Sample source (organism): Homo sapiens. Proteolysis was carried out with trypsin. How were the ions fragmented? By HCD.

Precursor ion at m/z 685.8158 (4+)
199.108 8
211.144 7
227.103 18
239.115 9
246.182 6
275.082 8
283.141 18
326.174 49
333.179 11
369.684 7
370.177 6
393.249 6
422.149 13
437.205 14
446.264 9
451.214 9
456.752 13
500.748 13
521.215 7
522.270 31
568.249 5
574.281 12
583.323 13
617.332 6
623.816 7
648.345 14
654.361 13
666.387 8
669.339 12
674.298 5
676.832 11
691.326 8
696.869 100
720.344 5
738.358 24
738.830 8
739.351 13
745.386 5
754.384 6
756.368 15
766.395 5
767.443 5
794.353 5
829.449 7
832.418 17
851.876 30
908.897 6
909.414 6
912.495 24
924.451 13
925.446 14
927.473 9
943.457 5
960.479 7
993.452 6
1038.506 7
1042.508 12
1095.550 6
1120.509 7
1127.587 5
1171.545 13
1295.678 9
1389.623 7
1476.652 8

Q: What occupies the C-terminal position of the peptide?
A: That is lysine (K).

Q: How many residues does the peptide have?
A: The peptide has 25 residues.

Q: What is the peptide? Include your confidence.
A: HTSPVFSPANPESSMEDC[Carbamidomethyl]LAHLGEK, probability 99%

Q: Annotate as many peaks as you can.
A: 333.179 -> y3, 446.264 -> y4, 583.323 -> y5, 654.361 -> y6, 767.443 -> y7, 927.473 -> y8, 1042.508 -> y9, 1171.545 -> y10, 1389.623 -> y12, 1476.652 -> y13, 738.830 -> y13(2+), 851.876 -> y15(2+), 568.249 -> y15(3+), 908.897 -> y16(2+), 239.115 -> b2, 522.270 -> b5, 669.339 -> b6, 756.368 -> b7, 1038.506 -> b10, 794.353 -> y14-H2O(2+), 738.358 -> b7-H2O, 369.684 -> b7-H2O(2+), 283.141 -> int PAN, 370.177 -> int SPAN

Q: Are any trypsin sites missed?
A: It has none.

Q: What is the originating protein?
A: Bcl-2-like protein 13 (BCL2L13, Q9BXK5), residues 86 to 110.